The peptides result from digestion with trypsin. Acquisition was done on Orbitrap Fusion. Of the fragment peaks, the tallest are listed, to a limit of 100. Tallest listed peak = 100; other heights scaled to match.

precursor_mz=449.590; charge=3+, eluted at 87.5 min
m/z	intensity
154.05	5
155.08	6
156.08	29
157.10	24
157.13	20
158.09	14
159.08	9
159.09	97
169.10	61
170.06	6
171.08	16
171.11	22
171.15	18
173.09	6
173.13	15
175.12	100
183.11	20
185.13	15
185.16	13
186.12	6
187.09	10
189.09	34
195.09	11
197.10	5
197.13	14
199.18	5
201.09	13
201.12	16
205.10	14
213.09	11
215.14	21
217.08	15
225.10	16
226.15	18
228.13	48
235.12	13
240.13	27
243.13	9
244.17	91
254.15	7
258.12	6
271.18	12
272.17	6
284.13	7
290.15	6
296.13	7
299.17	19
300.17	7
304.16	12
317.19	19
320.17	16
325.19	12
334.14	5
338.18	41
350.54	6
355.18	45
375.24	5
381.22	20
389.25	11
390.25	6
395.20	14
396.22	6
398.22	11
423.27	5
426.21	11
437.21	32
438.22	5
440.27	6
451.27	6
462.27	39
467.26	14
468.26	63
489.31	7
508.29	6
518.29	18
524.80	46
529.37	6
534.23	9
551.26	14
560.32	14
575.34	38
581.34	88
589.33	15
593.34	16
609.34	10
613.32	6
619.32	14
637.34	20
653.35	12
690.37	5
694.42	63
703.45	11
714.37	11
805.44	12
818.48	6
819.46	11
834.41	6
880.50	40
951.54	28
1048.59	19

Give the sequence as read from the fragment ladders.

The precursor ion (m/z 449.590, charge 3+) has a neutral mass of 1345.748 Da.

From the C-terminus, the y series, with water plus one proton (19.018) as its origin:
y2 244.17: +225.15 = a gap (could be K + P, in either order)
y3 381.22: +137.05 = H
y4 468.26: +87.04 = S
y5 581.34: +113.08 = L/I
y6 694.42: +113.08 = L/I
y7 880.50: +186.08 = W
y8 951.54: +71.04 = A
y9 1048.59: +97.05 = P
Remaining mass between the last y ion and MH+: 298.17 = a stretch that the mass alone does not identify

From the N-terminus, the b series, with one proton (1.007) as its origin:
b ion 228.13: +227.12 = a gap (could be A + R, or L/I + N, or Q + V, in either order)
b ion 299.17: +71.04 = A
b ion 396.22: +97.05 = P
b ion 467.26: +71.04 = A

That gives {227.12}APAWLLSH{225.15}; these steps do not settle the rest. L is written for L/I.

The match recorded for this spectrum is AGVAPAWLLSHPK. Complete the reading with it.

AGV accounts for the 227.12 gap (calc. 227.127).
PK accounts for the 225.15 gap (calc. 225.148).
The peptide's calculated mass is 1345.751 Da.

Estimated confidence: high
Fragment matches: 159.09 imm(W), 226.15 y2-18, 228.13 b3, 240.13 internal-APA, 244.17 y2, 271.18 a4, 299.17 b4, 320.17 internal-LSH-18, 325.19 internal-GVAP, 338.18 internal-LSH, 355.18 internal-PAW, 381.22 y3, 396.22 b5, 426.21 internal-APAW, 451.27 internal-LLSH, 467.26 b6, 468.26 y4, 524.80 y9(2+), 560.32 y10(2+), 581.34 y5, 694.42 y6, 880.50 y7, 951.54 y8, 1048.59 y9